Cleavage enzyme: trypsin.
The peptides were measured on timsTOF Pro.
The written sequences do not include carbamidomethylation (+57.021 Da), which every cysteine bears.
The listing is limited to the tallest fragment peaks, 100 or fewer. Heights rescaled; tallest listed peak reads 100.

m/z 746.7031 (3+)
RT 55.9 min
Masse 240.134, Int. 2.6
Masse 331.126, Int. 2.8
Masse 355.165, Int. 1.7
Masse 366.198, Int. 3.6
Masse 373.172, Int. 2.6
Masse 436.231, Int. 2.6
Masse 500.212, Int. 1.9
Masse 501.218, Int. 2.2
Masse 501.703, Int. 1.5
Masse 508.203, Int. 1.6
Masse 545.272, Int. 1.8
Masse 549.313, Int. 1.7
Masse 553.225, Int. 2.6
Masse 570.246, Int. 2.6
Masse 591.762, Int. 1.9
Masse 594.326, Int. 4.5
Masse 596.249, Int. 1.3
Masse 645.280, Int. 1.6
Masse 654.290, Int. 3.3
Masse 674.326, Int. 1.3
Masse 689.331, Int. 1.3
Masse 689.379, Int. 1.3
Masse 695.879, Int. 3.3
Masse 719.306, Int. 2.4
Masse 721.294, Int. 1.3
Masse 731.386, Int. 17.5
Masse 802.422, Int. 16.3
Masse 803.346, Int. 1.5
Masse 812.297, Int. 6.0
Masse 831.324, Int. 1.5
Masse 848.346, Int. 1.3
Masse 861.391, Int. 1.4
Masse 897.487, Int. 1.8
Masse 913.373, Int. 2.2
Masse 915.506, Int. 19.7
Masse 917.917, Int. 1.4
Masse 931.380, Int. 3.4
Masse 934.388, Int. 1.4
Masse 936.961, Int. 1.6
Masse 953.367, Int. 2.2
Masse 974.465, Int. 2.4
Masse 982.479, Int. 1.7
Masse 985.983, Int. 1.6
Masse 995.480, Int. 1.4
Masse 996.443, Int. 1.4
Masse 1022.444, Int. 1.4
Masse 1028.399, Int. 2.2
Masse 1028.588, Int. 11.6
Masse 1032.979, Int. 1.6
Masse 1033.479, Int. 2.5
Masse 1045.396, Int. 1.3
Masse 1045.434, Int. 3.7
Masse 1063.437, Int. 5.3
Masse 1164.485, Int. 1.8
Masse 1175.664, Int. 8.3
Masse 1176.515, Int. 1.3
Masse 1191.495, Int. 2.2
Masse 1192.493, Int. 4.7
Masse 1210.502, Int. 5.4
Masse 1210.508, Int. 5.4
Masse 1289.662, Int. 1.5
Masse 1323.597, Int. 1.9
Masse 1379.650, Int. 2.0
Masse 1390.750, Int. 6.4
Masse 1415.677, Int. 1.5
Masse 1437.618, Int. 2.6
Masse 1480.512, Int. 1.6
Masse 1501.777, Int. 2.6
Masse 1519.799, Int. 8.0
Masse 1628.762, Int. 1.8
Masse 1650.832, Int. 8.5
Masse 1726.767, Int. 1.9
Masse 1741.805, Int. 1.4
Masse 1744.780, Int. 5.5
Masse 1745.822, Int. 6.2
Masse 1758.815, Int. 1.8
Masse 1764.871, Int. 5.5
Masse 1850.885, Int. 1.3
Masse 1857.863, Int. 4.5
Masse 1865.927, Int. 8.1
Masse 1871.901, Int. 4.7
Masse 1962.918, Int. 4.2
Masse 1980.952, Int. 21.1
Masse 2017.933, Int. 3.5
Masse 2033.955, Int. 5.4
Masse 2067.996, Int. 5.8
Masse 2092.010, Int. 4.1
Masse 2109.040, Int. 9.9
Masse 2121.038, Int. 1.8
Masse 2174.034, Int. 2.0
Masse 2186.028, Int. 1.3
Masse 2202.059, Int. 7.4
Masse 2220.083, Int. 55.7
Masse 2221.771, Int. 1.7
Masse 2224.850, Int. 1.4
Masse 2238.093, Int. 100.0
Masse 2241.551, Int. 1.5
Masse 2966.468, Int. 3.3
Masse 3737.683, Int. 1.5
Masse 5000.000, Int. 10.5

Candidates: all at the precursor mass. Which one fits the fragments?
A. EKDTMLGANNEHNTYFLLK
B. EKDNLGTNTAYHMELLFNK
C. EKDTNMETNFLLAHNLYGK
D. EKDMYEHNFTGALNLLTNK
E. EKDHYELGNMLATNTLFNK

Selected: C, EKDTNMETNFLLAHNLYGK. Tally of matched b and y ions: 6 for A, 5 for B, 23 for C, 5 for D and 5 for E.

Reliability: 0.99
Fragment assignments: 594.326 y5; 731.386 y6; 366.198 y6^2; 802.422 y7; 915.506 y8; 1028.588 y9; 1175.664 y10; 1390.750 y12; 695.879 y12^2; 1519.799 y13; 1650.832 y14; 1764.871 y15; 1865.927 y16; 1980.952 y17; 2109.040 y18; 373.172 b3; 719.306 b6; 848.346 b7; 1063.437 b9; 1210.502 b10; 1323.597 b11; 1758.815 b15; 1871.901 b16; 1501.777 y13-18; 240.134 b2-18; 355.165 b3-18; 831.324 b7-17; 931.380 b8-18; 1045.434 b9-18; 1192.493 b10-18; 2017.933 b17-17; 2238.093 precursor; 331.126 int(DTN); 436.231 int(LAHN)